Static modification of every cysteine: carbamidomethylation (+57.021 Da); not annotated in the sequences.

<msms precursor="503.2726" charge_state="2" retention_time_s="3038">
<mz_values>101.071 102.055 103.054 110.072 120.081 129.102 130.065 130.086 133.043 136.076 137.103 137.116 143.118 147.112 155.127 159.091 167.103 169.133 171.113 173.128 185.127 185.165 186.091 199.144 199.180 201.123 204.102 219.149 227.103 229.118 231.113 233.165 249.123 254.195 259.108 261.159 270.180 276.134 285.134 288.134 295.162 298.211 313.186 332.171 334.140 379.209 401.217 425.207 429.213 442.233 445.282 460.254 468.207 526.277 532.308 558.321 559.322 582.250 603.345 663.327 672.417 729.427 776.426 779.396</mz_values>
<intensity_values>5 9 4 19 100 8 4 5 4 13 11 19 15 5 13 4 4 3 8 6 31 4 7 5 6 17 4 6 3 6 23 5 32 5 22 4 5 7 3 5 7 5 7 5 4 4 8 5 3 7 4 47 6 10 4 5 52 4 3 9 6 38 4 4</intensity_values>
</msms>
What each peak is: 185.127 is y1; 313.186 is y2; 460.254 is y3; 559.322 is y4; 729.427 is y6; 334.140 is b3; 259.108 is b2-H2O; 429.213 is b4-H2O; 102.055 is a1; 249.123 is a2; 143.118 is int. GL-CO; 171.113 is int. GL; 270.180 is int. GLV; 276.134 is int. FQ; 101.071 is immonium Q; 120.081 is immonium F
Proposed sequence: EFGLVFQR[Label:13C(6)15N(4)]
Match probability: 0.99
Chemical formula: C41[13C]6H70N8[15N]4O12
Calculated monoisotopic mass: 1004.5319 Da
Mass error: -1.2 ppm
Source protein: General transcription factor IIH subunit 4 (GTF2H4, Q92759)
Protein positions: 267-274

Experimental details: Sample source (organism): Homo sapiens. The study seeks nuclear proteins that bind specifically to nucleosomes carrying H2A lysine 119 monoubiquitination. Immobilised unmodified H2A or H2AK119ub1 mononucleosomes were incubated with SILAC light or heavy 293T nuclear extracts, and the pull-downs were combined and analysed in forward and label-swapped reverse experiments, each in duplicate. Recorded for this sample: strain: HEK293T; material: nuclear extract pull-down; extract: mononucleosome pull-down, in-gel digest; bait: H2AK119ub1 mononucleosome and unmodified H2A mononucleosome mixed. Protease for the digest: trypsin. Precursors were fragmented using HCD; instrument: Q Exactive.